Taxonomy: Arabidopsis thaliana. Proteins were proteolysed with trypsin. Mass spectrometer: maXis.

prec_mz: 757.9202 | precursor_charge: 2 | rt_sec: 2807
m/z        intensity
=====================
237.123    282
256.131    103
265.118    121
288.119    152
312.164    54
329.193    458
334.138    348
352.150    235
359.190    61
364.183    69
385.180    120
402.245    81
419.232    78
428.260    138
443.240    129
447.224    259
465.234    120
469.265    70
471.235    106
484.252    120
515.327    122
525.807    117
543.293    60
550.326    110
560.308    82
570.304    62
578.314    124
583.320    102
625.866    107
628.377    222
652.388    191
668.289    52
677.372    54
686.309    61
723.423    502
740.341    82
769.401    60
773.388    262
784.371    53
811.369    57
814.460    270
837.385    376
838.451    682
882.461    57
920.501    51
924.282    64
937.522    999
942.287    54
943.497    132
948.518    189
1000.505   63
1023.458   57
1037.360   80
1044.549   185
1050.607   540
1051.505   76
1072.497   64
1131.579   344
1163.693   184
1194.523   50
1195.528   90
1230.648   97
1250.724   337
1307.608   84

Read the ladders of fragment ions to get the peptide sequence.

Given a precursor m/z of 757.9202 and a charge of 2+, the neutral mass equals 1513.826 Da.

y series, read from the C-terminus, starting from water plus a proton (19.018):
y(n) 402.245: +383.227 = a gap (residues unknown)
y(n) 515.327: +113.082 = L/I
y(n) 652.388: +137.061 = H
y(n) 723.423: +71.035 = A
y(n) 838.451: +115.028 = D
y(n) 937.522: +99.071 = V
y(n) 1050.607: +113.085 = L/I
y(n) 1163.693: +113.086 = L/I
y(n) 1250.724: +87.031 = S
Interval from the last y ion to the full peptide (MH+): 264.11 = a gap (could be T + Y, in either order)

The b series goes from the N-terminus, and its starting value is a proton (1.007):
b2 265.118: +264.111 = a gap (could be T + Y, in either order)
b3 352.150: +87.032 = S
b4 465.234: +113.084 = L/I
b5 578.314: +113.080 = L/I
b(n) 1000.505: +422.191 = a gap (residues unknown)

From these steps alone: [264.111]SLLVDAHL[383.227]. Mass does not tell L from I, so L stands for either.

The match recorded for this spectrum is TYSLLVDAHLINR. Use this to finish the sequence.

TY accounts for the 264.111 gap (calc. 264.111).
INR accounts for the 383.227 gap (calc. 383.228).
Peptide mass: 1513.825 Da (calculated).

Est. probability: 99%
Fragment annotation: a2 (237.123) | b2 (265.118) | b3-H2O (334.138) | b3 (352.150) | y3 (402.245) | b4-H2O (447.224) | b4 (465.234) | y8++ (469.265) | y4 (515.327) | y9++ (525.807) | a5 (550.326) | b5-H2O (560.308) | b5 (578.314) | y11++ (625.866) | y5 (652.388) | y6 (723.423) | y7 (838.451) | y8-NH3 (920.501) | y8 (937.522) | b9 (1000.505) | y9 (1050.607) | y10 (1163.693) | y11 (1250.724)